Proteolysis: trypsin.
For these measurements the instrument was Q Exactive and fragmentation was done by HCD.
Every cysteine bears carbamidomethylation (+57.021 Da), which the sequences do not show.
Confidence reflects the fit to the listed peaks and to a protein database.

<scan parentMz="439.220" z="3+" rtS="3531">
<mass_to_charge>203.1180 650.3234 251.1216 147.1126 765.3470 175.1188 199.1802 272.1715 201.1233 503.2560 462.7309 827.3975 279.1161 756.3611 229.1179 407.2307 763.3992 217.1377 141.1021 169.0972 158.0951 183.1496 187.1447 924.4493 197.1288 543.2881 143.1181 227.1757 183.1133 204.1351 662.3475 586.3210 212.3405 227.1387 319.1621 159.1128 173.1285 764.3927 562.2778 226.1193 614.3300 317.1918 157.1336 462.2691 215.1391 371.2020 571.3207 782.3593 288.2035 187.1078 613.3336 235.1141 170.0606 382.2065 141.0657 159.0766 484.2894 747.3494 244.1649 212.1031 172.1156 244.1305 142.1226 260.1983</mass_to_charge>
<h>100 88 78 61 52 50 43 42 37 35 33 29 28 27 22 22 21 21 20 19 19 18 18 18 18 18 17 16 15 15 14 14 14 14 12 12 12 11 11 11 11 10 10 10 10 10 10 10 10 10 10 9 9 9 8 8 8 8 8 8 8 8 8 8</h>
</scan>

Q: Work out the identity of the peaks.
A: y1 = 147.1126; internal PAG = 226.1193; a2 = 251.1216; b2 = 279.1161; y9^2 = 462.7309; y5 = 562.2778; y7 = 756.3611; y8 = 827.3975; y9 = 924.4493

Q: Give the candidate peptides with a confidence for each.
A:
- FMLPAGHTQGEK, probability 0.99

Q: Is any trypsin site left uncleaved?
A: The peptide contains none.